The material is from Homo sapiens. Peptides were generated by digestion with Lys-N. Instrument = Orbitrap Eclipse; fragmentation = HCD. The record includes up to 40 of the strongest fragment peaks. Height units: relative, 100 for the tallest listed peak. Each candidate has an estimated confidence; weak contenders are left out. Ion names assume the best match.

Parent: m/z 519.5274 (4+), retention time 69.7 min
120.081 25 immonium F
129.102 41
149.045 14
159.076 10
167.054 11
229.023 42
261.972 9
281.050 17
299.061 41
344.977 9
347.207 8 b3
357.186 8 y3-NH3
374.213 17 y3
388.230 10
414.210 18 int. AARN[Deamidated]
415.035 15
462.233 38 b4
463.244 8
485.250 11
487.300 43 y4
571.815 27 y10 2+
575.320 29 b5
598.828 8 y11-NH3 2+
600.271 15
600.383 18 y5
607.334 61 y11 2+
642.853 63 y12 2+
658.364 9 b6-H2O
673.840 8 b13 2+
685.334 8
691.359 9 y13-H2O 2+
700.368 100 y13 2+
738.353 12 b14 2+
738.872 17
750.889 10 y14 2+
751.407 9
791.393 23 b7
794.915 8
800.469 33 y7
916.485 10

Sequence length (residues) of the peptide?
19 residues.

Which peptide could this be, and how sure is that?
KFADLTDAAARN[Deamidated]AELLRQA 98%

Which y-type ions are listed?
y3, y4, y5, y7, y10, y11, y12, y13 and y14.

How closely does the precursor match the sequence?
The computed m/z is 519.5275; the error is therefore -0.1 ppm.

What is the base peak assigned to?
The identity of the m/z 700.368 peak is y13 2+: the last 13 residues (DAAARNAELLRQA), charge 2+.

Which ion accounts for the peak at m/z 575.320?
Identity of m/z 575.320: b5 - the first 5 residues (KFADL), charge 1+.